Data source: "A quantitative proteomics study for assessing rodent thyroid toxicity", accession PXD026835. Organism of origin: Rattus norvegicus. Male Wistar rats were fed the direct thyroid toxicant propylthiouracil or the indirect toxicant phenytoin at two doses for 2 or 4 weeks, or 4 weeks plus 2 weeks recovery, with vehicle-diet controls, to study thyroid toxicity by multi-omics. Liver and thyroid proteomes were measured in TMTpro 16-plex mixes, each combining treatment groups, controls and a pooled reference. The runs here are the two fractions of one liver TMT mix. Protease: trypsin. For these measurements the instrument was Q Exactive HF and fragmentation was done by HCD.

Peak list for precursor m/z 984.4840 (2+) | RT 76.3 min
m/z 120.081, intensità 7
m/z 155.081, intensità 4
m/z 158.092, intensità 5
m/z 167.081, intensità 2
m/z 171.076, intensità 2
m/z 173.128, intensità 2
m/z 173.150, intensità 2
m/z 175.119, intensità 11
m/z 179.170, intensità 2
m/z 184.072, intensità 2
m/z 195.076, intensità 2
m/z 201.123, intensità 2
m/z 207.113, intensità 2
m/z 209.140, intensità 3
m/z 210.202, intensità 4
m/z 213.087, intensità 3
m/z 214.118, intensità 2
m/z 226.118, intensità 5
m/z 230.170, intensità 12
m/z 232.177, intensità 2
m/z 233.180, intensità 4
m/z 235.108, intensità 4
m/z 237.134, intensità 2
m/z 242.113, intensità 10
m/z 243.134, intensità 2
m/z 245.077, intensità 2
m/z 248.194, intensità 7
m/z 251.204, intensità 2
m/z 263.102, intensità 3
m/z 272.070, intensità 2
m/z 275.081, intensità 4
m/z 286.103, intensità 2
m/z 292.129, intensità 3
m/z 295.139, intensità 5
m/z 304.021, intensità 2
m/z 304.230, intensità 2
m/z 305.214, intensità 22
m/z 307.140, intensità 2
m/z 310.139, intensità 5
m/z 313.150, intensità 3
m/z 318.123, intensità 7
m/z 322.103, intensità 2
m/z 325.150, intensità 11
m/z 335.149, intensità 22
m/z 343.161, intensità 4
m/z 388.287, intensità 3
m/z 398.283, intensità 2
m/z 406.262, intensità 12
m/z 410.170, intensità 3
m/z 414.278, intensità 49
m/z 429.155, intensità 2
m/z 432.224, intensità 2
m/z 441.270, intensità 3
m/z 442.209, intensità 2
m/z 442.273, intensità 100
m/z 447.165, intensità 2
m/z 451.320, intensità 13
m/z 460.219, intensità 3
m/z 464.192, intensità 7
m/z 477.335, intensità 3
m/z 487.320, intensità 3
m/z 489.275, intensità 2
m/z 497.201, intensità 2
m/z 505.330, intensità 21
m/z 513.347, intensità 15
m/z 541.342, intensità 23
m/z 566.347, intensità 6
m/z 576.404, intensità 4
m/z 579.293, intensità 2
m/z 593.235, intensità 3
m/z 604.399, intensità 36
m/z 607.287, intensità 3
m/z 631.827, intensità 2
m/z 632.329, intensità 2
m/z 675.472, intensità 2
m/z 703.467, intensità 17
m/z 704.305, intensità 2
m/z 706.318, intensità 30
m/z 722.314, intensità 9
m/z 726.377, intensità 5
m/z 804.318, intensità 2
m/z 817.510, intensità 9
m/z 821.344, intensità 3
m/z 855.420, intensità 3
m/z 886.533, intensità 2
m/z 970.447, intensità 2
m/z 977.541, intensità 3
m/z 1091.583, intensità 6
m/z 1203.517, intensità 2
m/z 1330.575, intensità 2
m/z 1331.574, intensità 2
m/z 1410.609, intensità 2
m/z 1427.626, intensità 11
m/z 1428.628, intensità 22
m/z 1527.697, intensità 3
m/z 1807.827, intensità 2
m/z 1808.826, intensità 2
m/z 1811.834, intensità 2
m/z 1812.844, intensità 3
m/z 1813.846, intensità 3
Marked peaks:
175.119	y1 +R
335.149	y2 +C(+57.02)
464.192	y3 +E
593.235	y4 +E
706.318	y5 +I
821.344	y6 +D
1330.575	y11
1427.626	y12 +P
442.273	b1 +(+304.21)-H
541.342	b2 +V
631.827	b9(2+)
158.092	y1-17
318.123	y2-17
447.165	y3-17
804.318	y6-17
1410.609	y12-17
414.278	a1
513.347	a2
155.081	PG internal
207.113	SF-28 internal
226.118	PGA internal
235.108	SF internal
243.134	IE internal
263.102	FD internal
313.150	PGAS internal
410.170	FFD internal
460.219	PGASF internal
497.201	SFFD internal
607.287	PGASFF internal
120.081	immonium F
305.214	whole tag
632.329	b9(2+) isotope
1331.574	y11 isotope
Putative peptide: (+304.21)-HVPGASFFDIEEC(+57.02)R
How sure: 99%
Mods: a TMTpro tag on the N-terminus and carbamidomethylation on C13
Elemental formula: C81[13C]7H131N21[15N]2O26S
Monoisotopic mass: 1966.9532 Da
Precursor mass error: +0.1 ppm
From protein: Thiosulfate sulfurtransferase (Tst, P24329)
Residues: 52-65
Organism: Rattus norvegicus
Measured neutral mass: 1966.953 Da
Stretches of unproven order: G4-F8